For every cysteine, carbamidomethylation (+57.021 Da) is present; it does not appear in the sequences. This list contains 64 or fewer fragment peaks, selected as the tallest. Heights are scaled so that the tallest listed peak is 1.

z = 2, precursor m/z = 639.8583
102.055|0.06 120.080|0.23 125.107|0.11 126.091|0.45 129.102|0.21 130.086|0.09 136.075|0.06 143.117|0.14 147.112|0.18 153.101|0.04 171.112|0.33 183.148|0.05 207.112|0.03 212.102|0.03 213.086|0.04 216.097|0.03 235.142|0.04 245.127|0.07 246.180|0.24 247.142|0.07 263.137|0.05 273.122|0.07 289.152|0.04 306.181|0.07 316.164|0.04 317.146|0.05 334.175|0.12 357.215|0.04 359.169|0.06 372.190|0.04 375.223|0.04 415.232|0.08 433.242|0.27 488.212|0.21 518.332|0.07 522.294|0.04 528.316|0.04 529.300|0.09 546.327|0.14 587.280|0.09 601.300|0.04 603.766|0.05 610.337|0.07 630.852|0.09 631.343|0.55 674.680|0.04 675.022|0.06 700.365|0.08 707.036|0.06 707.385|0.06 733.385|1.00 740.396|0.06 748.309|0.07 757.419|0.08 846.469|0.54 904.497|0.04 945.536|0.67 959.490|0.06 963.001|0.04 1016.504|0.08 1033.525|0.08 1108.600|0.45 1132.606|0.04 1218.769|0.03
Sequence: (+42.01)-KYVLPNFEVK [99%]
Modifications: acetylation on the N-terminus
Molecular formula: C62H95N13O16
Monoisotopic mass: 1277.7020 Da
Share of listed intensity explained: 80%
Bonds covered: 8 of 9
Order taken from the database: P5-N6
What each peak is: 147.11 is y(1), 246.18 is y(2), 375.22 is y(3), 522.29 is y(4), 733.39 is y(6), 846.47 is y(7), 945.54 is y(8), 1108.60 is y(9), 171.11 is b(1), 334.18 is b(2), 433.24 is b(3), 546.33 is b(4), 757.42 is b(6), 904.50 is b(7), 1033.53 is b(8), 1132.61 is b(9), 129.10 is y(1)-18, 130.09 is y(1)-17, 357.22 is y(3)-18, 316.16 is b(2)-18, 317.15 is b(2)-17, 415.23 is b(3)-18, 528.32 is b(4)-18, 529.30 is b(4)-17, 740.40 is b(6)-17, 1016.50 is b(8)-17, 143.12 is a(1), 306.18 is a(2), 518.33 is a(4), 630.85 is p-18^2, 631.34 is p-17^2, 212.10 is PN internal, 235.14 is YV-28 internal, 263.14 is YV internal, 359.17 is PNF internal, 488.21 is PNFE internal, 587.28 is PNFEV internal, 102.06 is immonium E, 120.08 is immonium F, 136.08 is immonium Y

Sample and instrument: Species sampled: Homo sapiens. For digestion, trypsin was used. Ion dissociation was performed by HCD.